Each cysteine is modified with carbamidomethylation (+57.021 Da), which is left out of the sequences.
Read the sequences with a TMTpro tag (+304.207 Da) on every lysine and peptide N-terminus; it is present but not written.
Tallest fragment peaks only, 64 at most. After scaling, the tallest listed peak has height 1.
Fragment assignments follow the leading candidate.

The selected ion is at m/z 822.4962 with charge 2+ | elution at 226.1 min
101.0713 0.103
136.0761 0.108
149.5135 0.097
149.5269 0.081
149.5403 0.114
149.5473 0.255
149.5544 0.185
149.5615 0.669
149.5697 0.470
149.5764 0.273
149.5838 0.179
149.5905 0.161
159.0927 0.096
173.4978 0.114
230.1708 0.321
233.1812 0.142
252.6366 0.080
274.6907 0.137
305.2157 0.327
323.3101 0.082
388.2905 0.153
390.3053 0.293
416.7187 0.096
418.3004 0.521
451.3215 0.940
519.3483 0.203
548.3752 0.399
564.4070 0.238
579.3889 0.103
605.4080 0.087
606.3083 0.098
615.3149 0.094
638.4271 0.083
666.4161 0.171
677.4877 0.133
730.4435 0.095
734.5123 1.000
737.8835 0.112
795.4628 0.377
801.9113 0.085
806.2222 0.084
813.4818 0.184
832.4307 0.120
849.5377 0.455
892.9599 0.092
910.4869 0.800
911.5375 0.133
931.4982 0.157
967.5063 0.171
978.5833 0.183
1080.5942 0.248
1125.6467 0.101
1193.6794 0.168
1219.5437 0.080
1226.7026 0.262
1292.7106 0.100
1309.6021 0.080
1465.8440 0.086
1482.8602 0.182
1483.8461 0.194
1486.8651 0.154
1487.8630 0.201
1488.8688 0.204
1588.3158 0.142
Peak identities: y1 +K = 451.32; y2 +L = 564.41; y3 +L = 677.49; y4 +G = 734.51; y5 +N[Deamidated] = 849.54; y6 +E = 978.58; y7 +F = 1125.65; y8 +T = 1226.70; b1 +L = 418.30; b2 +T = 519.35; b3 +F = 666.42; b4 +E = 795.46; b5 +N[Deamidated] = 910.49; b6 +G = 967.51; b7 +L = 1080.59; b8 +L = 1193.68; a1 = 390.31; a3 = 638.43; cleaved tag = 305.22
Plausible peptides:
#1 LTFEN[Deamidated]GLLK - 0.99
Mods: deamidation on N5
Elemental formula: C64[13C]14H128N12[15N]4O21
Calculated mass: 1642.9791 Da
Error: -0.8 ppm
Backbone bonds with an ion: 8 of 8
Species: Mus musculus

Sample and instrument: The sample was obtained from Mus musculus. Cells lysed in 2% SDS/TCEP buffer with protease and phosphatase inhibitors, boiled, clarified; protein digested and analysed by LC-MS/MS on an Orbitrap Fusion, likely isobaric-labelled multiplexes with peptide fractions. Proteolysis was carried out with trypsin. Tandem mass spectra were obtained on Orbitrap Fusion by means of HCD fragmentation.